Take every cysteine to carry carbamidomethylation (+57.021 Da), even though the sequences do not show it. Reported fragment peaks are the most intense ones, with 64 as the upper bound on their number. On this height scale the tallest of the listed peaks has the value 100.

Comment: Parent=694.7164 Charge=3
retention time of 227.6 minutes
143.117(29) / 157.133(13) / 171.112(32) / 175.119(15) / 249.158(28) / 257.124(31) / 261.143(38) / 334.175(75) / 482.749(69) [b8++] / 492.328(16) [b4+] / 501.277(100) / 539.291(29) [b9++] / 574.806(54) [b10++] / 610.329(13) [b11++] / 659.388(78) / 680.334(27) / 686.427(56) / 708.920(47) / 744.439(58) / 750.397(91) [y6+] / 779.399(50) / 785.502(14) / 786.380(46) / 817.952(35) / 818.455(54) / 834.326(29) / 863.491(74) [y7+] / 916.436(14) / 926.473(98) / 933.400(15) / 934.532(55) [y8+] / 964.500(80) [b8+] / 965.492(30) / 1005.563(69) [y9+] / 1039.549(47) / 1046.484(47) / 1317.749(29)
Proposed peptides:
1. KLLHPMDEIAAIEFLVDK: fairly high
PTMs: none; Calculated monoisotopic mass: 2081.1231 Da; Intensity explained: 33%; Bonds covered: 6 of 17; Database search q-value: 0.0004; Source protein: Transcription termination factor Rho (rho, Q88CG7); Location: 385-402; Observed mass: 2081.127 Da

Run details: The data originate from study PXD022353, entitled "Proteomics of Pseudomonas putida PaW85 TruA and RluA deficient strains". Sample species: Pseudomonas putida KT2440. Recorded for this sample: strain: PaW85 (KT2440 isogenic); material: whole cells; genotype: truA deletion; medium: M9 glucose + casamino acids; time: mid-log phase. Peptides were generated by digestion with trypsin. The instrument used was LTQ Orbitrap XL.